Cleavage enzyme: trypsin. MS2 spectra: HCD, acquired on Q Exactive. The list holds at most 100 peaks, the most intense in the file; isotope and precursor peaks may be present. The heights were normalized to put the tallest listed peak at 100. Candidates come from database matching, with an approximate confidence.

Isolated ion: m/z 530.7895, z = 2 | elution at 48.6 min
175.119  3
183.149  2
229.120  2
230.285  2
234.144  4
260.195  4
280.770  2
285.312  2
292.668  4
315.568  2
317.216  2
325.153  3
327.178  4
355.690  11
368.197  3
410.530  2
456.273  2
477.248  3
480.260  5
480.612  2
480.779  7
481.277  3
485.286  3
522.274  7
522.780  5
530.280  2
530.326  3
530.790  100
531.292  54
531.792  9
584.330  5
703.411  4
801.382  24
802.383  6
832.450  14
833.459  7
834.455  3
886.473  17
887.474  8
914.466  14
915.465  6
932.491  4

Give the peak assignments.
| m/z | ion |
|---|---|
| 260.195 | y2 +IK |
| 317.216 | y3 +G |
| 477.248 | y4 +C(cam) |
| 456.273 | b3 +RLW |
| 584.330 | b4 +Q |
| 292.668 | b4^2 |
| 801.382 | b6 +C(cam)G |
| 914.466 | b7 +I |
| 886.473 | a7 |
| 522.274 | precursor-NH3^2 |
| 530.790 | precursor^2 |
| 522.780 | precursor-NH3^2 iso1 |
| 531.292 | precursor^2 iso1 |
| 531.792 | precursor^2 iso2 |
| 802.383 | b6 iso1 |
| 887.474 | a7 iso1 |
| 915.465 | b7 iso1 |

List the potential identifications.
RLWQC(cam)GIK
Estimated confidence: 99%

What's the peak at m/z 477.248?
Peak at m/z 477.248, assigned y4: the last 4 residues (CGIK), charge 1+.

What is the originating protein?
Phenylalanine--tRNA ligase beta subunit (pheT, O67620), residues 232 to 239.